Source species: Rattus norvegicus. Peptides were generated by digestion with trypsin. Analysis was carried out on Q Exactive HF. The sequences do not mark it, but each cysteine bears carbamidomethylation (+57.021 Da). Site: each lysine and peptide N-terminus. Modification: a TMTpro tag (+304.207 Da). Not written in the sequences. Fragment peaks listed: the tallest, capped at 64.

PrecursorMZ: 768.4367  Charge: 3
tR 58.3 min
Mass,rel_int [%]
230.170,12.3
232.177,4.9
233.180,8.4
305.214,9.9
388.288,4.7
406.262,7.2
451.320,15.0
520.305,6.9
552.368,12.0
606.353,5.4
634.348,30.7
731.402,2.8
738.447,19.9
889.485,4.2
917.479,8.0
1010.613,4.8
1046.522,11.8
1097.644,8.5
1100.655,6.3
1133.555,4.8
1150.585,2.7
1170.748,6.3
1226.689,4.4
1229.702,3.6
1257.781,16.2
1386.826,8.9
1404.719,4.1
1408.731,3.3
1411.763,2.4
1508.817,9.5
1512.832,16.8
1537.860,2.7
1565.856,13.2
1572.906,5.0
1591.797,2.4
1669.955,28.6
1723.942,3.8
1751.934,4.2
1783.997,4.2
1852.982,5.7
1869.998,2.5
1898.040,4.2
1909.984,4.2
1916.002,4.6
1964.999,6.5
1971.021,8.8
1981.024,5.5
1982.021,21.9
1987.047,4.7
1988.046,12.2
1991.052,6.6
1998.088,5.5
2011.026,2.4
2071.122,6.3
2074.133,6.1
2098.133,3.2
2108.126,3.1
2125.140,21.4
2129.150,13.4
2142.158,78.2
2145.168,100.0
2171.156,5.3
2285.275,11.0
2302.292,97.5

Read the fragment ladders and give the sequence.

The precursor ion at m/z 768.4367 carries charge 3+, so its neutral mass is 2302.288 Da.

y series, read from the C-terminus, beginning at water plus a proton (19.018):
y1 451.320: +432.302 = K(+304.21)
y2 552.368: +101.048 = T
y3 738.447: +186.079 = W
y4 1170.748: +432.301 = K(+304.21)
y5 1257.781: +87.033 = S
y6 1386.826: +129.045 = E
y7 1572.906: +186.080 = W
y8 1669.955: +97.049 = P
y9 1783.997: +114.042 = N
y10 1898.040: +114.043 = N
Gap from the last y ion to MH+: 405.26 = T with the terminal +304.21

b ladder, starting at 1.007 for a proton, read from the N-terminus:
b1 406.262: +405.255 = T with the terminal +304.21
b2 520.305: +114.043 = N
b3 634.348: +114.043 = N
b4 731.402: +97.054 = P
b5 917.479: +186.077 = W
b6 1046.522: +129.043 = E
b7 1133.555: +87.033 = S
b8 1565.856: +432.301 = K(+304.21)
b9 1751.934: +186.078 = W
b10 1852.982: +101.048 = T
Mass difference, last b ion to MH+ minus H2O: 432.30 = K(+304.21)

The matching peptide is TNNPWESKWTK; 2302.289 Da is its calculated mass.

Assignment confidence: very high
Peak annotations: 305.214 is intact tag | 406.262 is b1 | 451.320 is y1 | 520.305 is b2 | 552.368 is y2 | 606.353 is a3 | 634.348 is b3 | 731.402 is b4 | 738.447 is y3 | 889.485 is a5 | 917.479 is b5 | 1046.522 is b6 | 1133.555 is b7 | 1170.748 is y4 | 1257.781 is y5 | 1386.826 is y6 | 1537.860 is a8 | 1565.856 is b8 | 1572.906 is y7 | 1669.955 is y8 | 1723.942 is a9 | 1751.934 is b9 | 1783.997 is y9 | 1852.982 is b10 | 1898.040 is y10